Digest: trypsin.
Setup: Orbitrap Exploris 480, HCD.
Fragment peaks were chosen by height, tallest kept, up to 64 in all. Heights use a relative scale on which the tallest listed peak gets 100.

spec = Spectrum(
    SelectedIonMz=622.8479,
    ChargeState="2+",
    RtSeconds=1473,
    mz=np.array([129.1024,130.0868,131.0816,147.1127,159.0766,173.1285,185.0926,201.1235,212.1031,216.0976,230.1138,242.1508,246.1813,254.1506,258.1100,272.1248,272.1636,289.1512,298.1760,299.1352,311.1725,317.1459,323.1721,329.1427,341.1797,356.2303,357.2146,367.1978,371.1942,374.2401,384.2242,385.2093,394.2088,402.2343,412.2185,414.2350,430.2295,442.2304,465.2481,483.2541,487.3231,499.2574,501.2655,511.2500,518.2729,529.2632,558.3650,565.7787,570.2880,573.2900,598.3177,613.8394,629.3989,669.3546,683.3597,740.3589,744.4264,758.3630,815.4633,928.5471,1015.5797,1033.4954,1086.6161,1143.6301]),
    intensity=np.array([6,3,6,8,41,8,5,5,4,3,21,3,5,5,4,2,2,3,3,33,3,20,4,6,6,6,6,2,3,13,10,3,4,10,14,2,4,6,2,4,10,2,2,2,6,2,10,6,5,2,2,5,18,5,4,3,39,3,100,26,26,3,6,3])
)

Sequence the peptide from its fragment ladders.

A precursor at m/z 622.8479 with charge 2+ means a neutral mass of 1243.681 Da.

y ions in order from the C-terminus, measured from water plus a proton (19.018):
y1 147.1127: +128.0949 = K
y2 246.1813: +99.0686 = V
y3 374.2401: +128.0588 = Q
y4 487.3231: +113.0830 = L/I
y5 558.3650: +71.0419 = A
y6 629.3989: +71.0339 = A
y7 744.4264: +115.0275 = D
y8 815.4633: +71.0369 = A
y9 928.5471: +113.0838 = L/I
y10 1015.5797: +87.0326 = S
y11 1086.6161: +71.0364 = A
y12 1143.6301: +57.0140 = G
Remaining mass between the last y ion and MH+: 101.06 = T

The b-ion series, read from the N-terminus, with a start of 1.007 (one proton):
b2 159.0766: +158.0693 = maybe A + S, or G + T; order not shown
b3 230.1138: +71.0372 = A
b4 317.1459: +87.0321 = S
b5 430.2295: +113.0836 = L/I
b6 501.2655: +71.0360 = A
b? 758.3630: +257.0975 = maybe A + W, or E + Q; order not shown

Match = TGASIADAAIQVK, mass (calc.) = 1243.677 Da. The ladders do not distinguish L from I.

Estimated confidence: firm, 99%
Fragment ions: y1-H2O at 129.1024 | y1-NH3 at 130.0868 | a2 at 131.0816 | y1 at 147.1127 | b2 at 159.0766 | internal SI-CO at 173.1285 | internal SI at 201.1235 | b3-H2O at 212.1031 | internal GAS at 216.0976 | b3 at 230.1138 | internal IQ at 242.1508 | y2 at 246.1813 | internal ADA at 258.1100 | a4 at 289.1512 | b4-H2O at 299.1352 | b4 at 317.1459 | y3-H2O at 356.2303 | y3-NH3 at 357.2146 | internal IADA at 371.1942 | y3 at 374.2401 | internal AAIQ at 384.2242 | a5 at 402.2343 | b5-H2O at 412.2185 | b5 at 430.2295 | b6-H2O at 483.2541 | y4 at 487.3231 | b6 at 501.2655 | y5 at 558.3650 | p-H2O(2+) at 613.8394 | y6 at 629.3989 | b9-H2O at 740.3589 | y7 at 744.4264 | b9 at 758.3630 | y8 at 815.4633 | y9 at 928.5471 | y10 at 1015.5797 | y11 at 1086.6161 | y12 at 1143.6301